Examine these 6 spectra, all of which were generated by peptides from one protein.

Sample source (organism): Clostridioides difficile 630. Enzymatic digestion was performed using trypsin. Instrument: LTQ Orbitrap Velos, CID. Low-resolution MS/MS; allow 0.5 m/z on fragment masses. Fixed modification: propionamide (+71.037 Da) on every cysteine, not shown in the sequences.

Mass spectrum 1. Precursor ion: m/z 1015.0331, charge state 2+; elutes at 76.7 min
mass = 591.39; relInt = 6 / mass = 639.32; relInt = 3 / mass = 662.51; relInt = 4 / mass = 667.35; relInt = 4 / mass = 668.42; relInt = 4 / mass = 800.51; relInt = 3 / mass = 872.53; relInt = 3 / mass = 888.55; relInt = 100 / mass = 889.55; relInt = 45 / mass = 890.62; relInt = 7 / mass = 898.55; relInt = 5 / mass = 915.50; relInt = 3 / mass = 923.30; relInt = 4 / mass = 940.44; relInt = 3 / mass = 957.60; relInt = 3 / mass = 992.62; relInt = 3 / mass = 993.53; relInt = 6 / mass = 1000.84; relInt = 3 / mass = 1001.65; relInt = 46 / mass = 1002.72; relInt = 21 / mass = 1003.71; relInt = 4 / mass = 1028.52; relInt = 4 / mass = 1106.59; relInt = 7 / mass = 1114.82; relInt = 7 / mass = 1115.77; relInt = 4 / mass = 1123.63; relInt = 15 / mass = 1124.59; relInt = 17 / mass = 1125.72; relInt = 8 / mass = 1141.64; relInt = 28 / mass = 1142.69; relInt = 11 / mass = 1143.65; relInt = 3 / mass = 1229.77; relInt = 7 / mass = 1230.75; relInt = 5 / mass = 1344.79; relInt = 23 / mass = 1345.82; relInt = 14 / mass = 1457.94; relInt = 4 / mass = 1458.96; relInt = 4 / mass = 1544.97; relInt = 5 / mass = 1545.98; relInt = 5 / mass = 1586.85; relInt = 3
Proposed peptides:
  LANGESIDDILPEAFAVVR - very strong, 99%
Fragment assignments: y5 591.39, y6 +A 662.51, y8 +PE 888.55, y9 +L 1001.65, y10 +I 1114.82, y11 +D 1229.77, y12 +D 1344.79, y13 +I 1457.94, y14 +S 1544.97, b8 800.51, b9 +D 915.50, b10 +I 1028.52, b11 +L 1141.64, b7-H2O 667.35, b9-NH3 898.55, b11-H2O 1123.63, b11-NH3 1124.59, y8 iso1 889.55, y9 iso1 1002.72, y10 iso1 1115.77, b11-NH3 iso1 1125.72, b11 iso1 1142.69, y11 iso1 1230.75, y12 iso1 1345.82, y13 iso1 1458.96, y14 iso1 1545.98

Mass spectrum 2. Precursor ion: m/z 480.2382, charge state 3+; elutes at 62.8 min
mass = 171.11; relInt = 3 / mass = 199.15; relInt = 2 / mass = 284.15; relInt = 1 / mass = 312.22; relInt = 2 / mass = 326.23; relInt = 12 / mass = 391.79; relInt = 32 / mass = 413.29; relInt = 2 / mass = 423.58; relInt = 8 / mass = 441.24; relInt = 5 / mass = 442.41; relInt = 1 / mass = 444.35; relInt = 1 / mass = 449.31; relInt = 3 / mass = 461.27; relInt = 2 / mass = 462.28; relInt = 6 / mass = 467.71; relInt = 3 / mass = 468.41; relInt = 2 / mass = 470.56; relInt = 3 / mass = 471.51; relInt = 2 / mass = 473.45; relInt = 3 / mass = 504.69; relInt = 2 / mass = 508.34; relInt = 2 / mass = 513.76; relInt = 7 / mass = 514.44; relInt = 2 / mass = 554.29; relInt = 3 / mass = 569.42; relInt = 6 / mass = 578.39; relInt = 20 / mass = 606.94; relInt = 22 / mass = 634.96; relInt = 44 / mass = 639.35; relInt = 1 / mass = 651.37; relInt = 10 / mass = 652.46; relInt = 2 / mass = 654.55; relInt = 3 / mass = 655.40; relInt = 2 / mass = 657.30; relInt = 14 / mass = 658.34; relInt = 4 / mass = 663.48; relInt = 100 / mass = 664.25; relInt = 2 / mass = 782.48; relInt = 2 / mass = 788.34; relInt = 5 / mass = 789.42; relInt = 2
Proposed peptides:
  IGLEEDMPIEHR - very strong, 99%
Fragment assignments: y2 +HR 312.22, y3 +E 441.24, y4 +I 554.29, y5 +P 651.37, y5^2 326.23, y6 +M 782.48, y6^2 391.79, y7^2 +D 449.31, y8^2 +E 513.76, y9^2 +E 578.39, y10^2 +L 634.96, y10^3 423.58, y11^2 +G 663.48, b2 +IG 171.11, b3 +L 284.15, b4 +E 413.29, b6 +ED 657.30, b7 +M 788.34, y3 iso1 442.41, y5 iso1 652.46, b6 iso1 658.34, b7 iso1 789.42

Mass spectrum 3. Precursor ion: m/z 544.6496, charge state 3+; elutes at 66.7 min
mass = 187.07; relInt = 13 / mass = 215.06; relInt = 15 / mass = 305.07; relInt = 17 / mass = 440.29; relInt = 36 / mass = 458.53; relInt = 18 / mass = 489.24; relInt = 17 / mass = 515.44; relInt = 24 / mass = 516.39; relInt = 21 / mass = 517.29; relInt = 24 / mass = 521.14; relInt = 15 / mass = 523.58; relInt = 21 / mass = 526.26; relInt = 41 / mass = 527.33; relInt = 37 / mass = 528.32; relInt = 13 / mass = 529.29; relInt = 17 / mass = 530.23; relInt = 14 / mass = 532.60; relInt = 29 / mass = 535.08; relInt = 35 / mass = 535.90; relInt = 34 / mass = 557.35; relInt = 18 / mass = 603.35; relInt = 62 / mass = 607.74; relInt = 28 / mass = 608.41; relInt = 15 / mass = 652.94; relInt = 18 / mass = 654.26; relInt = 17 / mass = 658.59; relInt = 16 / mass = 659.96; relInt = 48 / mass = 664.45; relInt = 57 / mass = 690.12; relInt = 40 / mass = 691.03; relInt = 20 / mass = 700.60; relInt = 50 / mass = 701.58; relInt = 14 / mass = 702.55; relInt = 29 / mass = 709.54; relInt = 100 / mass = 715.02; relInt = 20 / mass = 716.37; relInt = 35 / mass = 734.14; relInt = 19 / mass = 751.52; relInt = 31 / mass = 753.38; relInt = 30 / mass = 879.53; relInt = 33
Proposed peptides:
  TLVATAPVYLNALTGK - very strong, 99%
Fragment assignments: y3 +TGK 305.07, y5 +AL 489.24, y6 +N 603.35, y7 +L 716.37, y8 +Y 879.53, y8^2 440.29, y13^2 659.96, y14^2 +V 709.54, b2 +TL 215.06, b6 557.35, b7 +P 654.26, b8 +V 753.38, b10^2 +YL 515.44, b12^2 +NA 607.74, b13^2 +L 664.45, b14^2 +T 715.02, a2 or y2-NH3 187.07, a6 or y10-H2O^2 529.29

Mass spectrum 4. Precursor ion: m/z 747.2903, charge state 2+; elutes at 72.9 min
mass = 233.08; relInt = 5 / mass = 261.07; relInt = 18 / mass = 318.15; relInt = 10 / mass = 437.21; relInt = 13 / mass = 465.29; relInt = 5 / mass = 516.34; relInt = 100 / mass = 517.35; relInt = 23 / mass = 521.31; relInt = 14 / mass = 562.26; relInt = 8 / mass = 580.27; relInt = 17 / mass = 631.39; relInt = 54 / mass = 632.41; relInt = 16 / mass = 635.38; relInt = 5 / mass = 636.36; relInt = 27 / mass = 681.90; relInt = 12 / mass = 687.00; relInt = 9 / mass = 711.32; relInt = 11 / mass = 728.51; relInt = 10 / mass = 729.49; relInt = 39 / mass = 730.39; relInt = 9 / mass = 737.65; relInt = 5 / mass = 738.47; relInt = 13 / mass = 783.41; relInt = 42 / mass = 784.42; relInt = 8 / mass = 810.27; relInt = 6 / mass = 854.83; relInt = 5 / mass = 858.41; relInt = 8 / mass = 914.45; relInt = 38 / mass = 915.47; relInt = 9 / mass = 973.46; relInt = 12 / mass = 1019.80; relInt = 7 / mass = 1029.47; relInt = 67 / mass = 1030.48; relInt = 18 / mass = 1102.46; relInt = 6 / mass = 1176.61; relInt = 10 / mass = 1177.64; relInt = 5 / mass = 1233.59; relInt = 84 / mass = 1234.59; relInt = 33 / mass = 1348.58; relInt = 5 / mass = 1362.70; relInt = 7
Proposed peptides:
  MEGFDMFDEMNK - very strong, 99%
Fragment assignments: y4 521.31, y5 +D 636.36, y6 +F 783.41, y7 +M 914.45, y8 +D 1029.47, y9 +F 1176.61, y10 +G 1233.59, y11 +E 1362.70, y11^2 681.90, b2 +ME 261.07, b3 +G 318.15, b4 +F 465.29, b5 +D 580.27, b6 +M 711.32, b7 +F 858.41, b8 +D 973.46, b9 +E 1102.46, b5-H2O 562.26, a2 233.08, a4 437.21, precursor-H2O^2 738.47, y6 iso1 784.42, y7 iso1 915.47, y8 iso1 1030.48, y9 iso1 1177.64, y10 iso1 1234.59

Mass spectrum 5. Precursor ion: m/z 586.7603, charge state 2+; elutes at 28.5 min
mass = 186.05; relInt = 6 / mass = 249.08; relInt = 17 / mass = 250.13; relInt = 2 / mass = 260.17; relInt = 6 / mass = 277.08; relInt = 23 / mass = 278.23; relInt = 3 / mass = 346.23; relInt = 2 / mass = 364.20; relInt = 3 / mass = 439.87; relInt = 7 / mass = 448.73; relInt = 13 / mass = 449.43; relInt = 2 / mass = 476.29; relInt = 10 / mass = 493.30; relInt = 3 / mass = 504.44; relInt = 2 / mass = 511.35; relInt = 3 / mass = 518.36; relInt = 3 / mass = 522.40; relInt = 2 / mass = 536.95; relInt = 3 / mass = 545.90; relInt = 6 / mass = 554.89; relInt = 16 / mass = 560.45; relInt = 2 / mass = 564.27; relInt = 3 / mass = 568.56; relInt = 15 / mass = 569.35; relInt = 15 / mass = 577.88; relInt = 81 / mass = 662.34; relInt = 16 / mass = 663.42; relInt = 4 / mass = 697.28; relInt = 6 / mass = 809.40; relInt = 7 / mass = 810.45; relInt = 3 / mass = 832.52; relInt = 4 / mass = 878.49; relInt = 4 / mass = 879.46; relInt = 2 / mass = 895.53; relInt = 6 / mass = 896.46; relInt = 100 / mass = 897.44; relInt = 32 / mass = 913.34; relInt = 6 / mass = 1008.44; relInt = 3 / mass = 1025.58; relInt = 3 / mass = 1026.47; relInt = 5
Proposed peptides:
  FESM(ox)ADSELK - very strong, 99%
Fragment assignments: y2 +LK 260.17, y4 +SE 476.29, y6 +AD 662.34, y7 +M(ox) 809.40, y8 +S 896.46, y8^2 448.73, y9 +E 1025.58, b2 +FE 277.08, b3 +S 364.20, b4 +M(ox) 511.35, b6 +AD 697.28, b8 +SE 913.34, b9 +L 1026.47, y8-H2O 878.49, y8-H2O^2 439.87, b3-H2O 346.23, b4-H2O 493.30, b5-H2O 564.27, a2 249.08, precursor-H2O^2 577.88, y6 iso1 663.42, y7 iso1 810.45, y8 iso1 897.44

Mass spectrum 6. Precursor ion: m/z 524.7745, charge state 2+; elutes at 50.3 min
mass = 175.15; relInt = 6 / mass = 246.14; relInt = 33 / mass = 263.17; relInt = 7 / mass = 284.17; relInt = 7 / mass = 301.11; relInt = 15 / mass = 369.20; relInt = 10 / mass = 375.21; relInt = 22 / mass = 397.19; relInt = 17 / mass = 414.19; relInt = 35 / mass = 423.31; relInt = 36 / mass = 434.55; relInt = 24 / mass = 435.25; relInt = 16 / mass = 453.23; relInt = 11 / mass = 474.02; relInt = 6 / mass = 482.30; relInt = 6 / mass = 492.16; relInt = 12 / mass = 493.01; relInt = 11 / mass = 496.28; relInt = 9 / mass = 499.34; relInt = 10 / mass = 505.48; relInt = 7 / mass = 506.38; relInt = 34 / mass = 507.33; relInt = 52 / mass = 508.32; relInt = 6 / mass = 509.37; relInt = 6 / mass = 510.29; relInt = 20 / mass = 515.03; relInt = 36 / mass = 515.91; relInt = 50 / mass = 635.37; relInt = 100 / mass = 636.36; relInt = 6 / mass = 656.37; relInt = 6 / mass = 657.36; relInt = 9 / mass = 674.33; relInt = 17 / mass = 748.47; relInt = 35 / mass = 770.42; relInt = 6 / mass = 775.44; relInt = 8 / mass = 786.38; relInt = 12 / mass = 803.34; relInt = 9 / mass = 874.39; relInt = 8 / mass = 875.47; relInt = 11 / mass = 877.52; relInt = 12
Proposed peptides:
  GNEILFEAR - very strong, 99%
Fragment assignments: y1 +R 175.15, y2 +A 246.14, y3 +E 375.21, y5 +LF 635.37, y6 +I 748.47, y7 +E 877.52, y8^2 +N 496.28, b3 +GNE 301.11, b4 +I 414.19, b6 +LF 674.33, b7 +E 803.34, b8 +A 874.39, b3-NH3 284.17, b4-NH3 397.19, b5-H2O 509.37, b5-NH3 510.29, b6-H2O 656.37, b6-NH3 657.36, b7-NH3 786.38, a7 775.44, precursor-H2O^2 515.91, y5 iso1 636.36

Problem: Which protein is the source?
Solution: Protein translocase subunit SecA 1 (secA1, Q18CN0).

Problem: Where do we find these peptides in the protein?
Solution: FESMADSELK (33-42), LANGESIDDILPEAFAVVR (52-70), TLVATAPVYLNALTGK (107-122), GNEILFEAR (530-538), IGLEEDMPIEHR (621-632), MEGFDMFDEMNK (810-821).

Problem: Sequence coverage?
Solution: The protein has 891 residues and they cover 78 of them (9%).